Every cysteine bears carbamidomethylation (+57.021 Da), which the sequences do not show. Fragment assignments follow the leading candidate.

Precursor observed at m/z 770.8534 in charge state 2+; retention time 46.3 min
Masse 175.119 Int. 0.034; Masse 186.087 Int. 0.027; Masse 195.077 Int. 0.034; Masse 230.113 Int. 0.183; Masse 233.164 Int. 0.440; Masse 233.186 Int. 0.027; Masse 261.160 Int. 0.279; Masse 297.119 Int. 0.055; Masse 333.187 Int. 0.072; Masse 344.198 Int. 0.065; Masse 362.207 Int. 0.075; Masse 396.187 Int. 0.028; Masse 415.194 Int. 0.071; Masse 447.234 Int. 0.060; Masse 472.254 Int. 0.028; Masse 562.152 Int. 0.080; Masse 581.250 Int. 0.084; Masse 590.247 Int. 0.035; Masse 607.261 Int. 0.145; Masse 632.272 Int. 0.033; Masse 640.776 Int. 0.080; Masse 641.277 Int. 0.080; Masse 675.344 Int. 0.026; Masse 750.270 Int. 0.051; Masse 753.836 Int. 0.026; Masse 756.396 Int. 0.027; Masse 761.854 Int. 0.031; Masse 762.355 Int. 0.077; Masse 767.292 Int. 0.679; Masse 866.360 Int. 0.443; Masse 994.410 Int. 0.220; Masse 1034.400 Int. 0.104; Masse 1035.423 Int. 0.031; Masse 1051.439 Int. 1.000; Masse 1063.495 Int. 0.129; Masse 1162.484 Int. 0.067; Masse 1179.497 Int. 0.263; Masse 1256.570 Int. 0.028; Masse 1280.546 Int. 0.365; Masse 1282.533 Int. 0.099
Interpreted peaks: y1 (175.119), y3 (333.187), y4 (447.234), y5 (607.261), y6 (767.292), y7 (866.360), y8 (994.410), y9 (1051.439), y10 (1179.497), y10 2+ (590.247), y11 (1280.546), y11 2+ (640.776), b2 (261.160), b3 (362.207), b6 (675.344), y6-NH3 (750.270), y10-H2O 2+ (581.250), b3-H2O (344.198), b4-H2O (472.254), b7-H2O (756.396), a2 (233.164), prec-H2O 2+ (761.854), QG internal (186.087), TQ internal (230.113), TQGQ internal (415.194), y11 2+ isotope (641.277)
First choice: FLTQGQVCCNGTR
Estimated confidence: 99%
Runners-up: none
Formula: C62H101N21O21S2 | Precursor error: +0.0 ppm | Intensity explained: 86% | Bond coverage: 10 of 12 | From protein: 4-trimethylaminobutyraldehyde dehydrogenase (ALDH9A1, P49189) | Residues: 281-293

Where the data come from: The sample comes from Homo sapiens. Conditions of this sample: strain: NB4; material: cells; medium: RPMI-1640; method: label-free nanoLC-MS/MS, Q Exactive, Top10 HCD. Tandem mass spectra were obtained by HCD.